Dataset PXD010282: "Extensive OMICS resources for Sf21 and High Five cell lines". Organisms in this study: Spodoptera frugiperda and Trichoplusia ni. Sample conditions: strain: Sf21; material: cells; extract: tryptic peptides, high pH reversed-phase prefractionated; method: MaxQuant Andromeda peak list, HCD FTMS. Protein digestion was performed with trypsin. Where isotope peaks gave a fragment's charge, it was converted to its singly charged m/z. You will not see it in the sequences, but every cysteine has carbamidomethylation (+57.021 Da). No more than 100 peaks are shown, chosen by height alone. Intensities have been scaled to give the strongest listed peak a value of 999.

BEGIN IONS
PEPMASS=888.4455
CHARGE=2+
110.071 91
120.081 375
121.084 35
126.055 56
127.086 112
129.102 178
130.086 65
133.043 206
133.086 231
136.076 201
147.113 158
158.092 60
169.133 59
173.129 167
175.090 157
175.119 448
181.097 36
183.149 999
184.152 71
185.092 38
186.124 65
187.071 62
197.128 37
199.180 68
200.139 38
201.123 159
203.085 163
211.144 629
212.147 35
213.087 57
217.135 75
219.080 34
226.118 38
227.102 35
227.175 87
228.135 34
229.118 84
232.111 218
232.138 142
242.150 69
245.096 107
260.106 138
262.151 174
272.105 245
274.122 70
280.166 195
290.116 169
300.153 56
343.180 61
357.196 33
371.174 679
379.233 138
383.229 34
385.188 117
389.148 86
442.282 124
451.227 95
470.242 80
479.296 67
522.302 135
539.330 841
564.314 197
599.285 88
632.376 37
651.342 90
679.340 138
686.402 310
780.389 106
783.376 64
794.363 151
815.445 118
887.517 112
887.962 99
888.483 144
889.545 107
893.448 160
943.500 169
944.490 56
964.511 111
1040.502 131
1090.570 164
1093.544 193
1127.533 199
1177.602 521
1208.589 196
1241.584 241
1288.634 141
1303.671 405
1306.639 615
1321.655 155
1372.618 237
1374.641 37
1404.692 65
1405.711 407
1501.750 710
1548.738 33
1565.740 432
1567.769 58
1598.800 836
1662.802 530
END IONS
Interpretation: LPPM[Oxidation]LDEAIEFLESR (prob. 0.95)
Chemical formula: C79H126N18O26S; Intensity explained: 38%; Bond coverage: 10 of 14; Source protein: Dolichyl-phosphate beta-glucosyltransferase (LOC126912567, A0A9R0F6K4); Protein positions: 83-97; Taxon: Spodoptera frugiperda; Neutral mass: 1774.876 Da; Stretches of unproven order: P3-M4, A8-I9, F11-E13
Fragment assignments: 175.119 = y1 +R, 262.151 = y2 +S, 651.342 = y5 +FLE, 780.389 = y6 +E, 964.511 = y8 +AI, 1093.544 = y9 +E, 1208.589 = y10 +D, 1321.655 = y11 +L, 1565.740 = y13 +PM[Oxidation], 783.376 = y13 2+, 1662.802 = y14 +P, 211.144 = b2 +LP, 158.092 = y1-NH3, 1303.671 = y11-H2O, 1404.692 = y12-CH4SO, 1501.750 = y13-CH4SO, 1548.738 = y13-NH3, 1598.800 = y14-CH4SO, 794.363 = b7-H2O, 183.149 = a2, 120.081 = immonium F, 121.084 = immonium F isotope, 184.152 = a2 isotope, 212.147 = b2 isotope